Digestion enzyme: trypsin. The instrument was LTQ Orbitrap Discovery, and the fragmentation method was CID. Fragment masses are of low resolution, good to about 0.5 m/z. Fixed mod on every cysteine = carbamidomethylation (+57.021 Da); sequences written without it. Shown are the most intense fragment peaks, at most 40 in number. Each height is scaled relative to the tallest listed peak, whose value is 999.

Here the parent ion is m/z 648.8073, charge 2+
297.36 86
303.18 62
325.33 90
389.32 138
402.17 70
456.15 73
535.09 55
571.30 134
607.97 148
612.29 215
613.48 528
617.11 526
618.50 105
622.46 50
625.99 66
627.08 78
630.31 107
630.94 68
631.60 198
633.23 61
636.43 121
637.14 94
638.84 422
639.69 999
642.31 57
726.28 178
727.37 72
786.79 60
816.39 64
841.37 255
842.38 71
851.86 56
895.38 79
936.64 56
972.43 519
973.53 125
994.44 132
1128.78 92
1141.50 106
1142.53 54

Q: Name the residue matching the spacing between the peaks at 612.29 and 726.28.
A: Difference 113.99, in line with asparagine (N) (residue mass 114.04).

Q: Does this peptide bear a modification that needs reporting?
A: Yes. To be listed: oxidation on M11.

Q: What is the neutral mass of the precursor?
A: 1295.600 Da, obtained as 2 × (m/z − 1.00728).

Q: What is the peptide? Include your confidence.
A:
#1 APGVMDNPLVM(ox)H (prob. 99%)

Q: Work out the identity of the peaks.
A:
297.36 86 ?
303.18 62 y2+
325.33 90 b4+
389.32 138 ?
402.17 70 y3+
456.15 73 b5+
535.09 55 ?
571.30 134 b6+
607.97 148 ?
612.29 215 y5+
613.48 528 y11++
617.11 526 ?
618.50 105 ?
622.46 50 ?
625.99 66 ?
627.08 78 ?
630.31 107 ?
630.94 68 ?
631.60 198 ?
633.23 61 ?
636.43 121 ?
637.14 94 ?
638.84 422 ?
639.69 999 parent-H2O++
642.31 57 ?
726.28 178 y6+
727.37 72 y6+ iso1
786.79 60 ?
816.39 64 ?
841.37 255 y7+
842.38 71 y7+ iso1
851.86 56 ?
895.38 79 b9+
936.64 56 ?
972.43 519 y8+
973.53 125 y8+ iso1
994.44 132 b10+
1128.78 92 ?
1141.50 106 b11+
1142.53 54 b11+ iso1

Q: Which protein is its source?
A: Myosin-6 (Myh6, Q02566), residues 682 to 693.